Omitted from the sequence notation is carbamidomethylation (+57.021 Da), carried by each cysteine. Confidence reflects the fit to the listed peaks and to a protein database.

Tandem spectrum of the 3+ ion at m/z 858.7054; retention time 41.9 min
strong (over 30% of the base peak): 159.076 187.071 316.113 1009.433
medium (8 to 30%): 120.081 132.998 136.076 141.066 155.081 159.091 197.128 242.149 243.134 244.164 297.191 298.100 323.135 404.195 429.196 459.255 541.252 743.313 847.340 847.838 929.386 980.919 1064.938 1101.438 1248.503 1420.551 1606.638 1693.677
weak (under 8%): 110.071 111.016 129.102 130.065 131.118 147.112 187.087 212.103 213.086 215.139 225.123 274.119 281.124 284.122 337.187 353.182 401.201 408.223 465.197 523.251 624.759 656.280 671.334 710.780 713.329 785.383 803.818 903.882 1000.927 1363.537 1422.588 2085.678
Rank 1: GEELQGPGLSWGDFGDWSDHCPK
How sure: 99%
Modified residues: only the fixed ones; From protein: Vitelline membrane outer layer protein 1 homolog (VMO1, Q7Z5L0); Location: 149-171; Measured neutral mass: 2573.094 Da
Fragment assignments:
- 187.071: b2
- 316.113: b3
- 159.076: a2
- 1009.433: y18²⁺
- 980.919: y17²⁺
- 1420.551: y12
- 244.164: y2
- 847.838: y14²⁺ M+1
- 541.252: y4
- 429.196: b4
- 1064.938: y19-NH3²⁺
- 298.100: b3-H2O
- 404.195: y3
- 847.340: y14²⁺
- 1101.438: y9
- 120.081: Imm-F
- 242.149: internal LQ
- 159.091: Imm-W
- 929.386: y7
- 1693.677: y14
- 1248.503: y10
- 1606.638: y13
- 243.134: internal EL
- 155.081: internal GP
- 743.313: y6
- 129.102: y1-H2O
- 147.112: y1
- 401.201: a4
- 225.123: internal EL-H2O
- 1363.537: y11
- 803.818: y13²⁺
- 215.139: internal EL-CO
- 110.071: Imm-H
- 1000.927: y18-NH3²⁺
- 710.780: y12²⁺
- 656.280: y5
- 903.882: y15²⁺
- 624.759: y10²⁺
- 212.103: internal GPG
- 274.119: internal SW
- 465.197: y7²⁺

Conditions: In terms of species, the sample is from Homo sapiens. Sample conditions: material: urine; clinical group: healthy; extract: protein fraction (ultrafiltration retentate, digested); fraction: fraction 6; method: LC-MS/MS, Q Exactive. For these spectra the fragmentation method was HCD.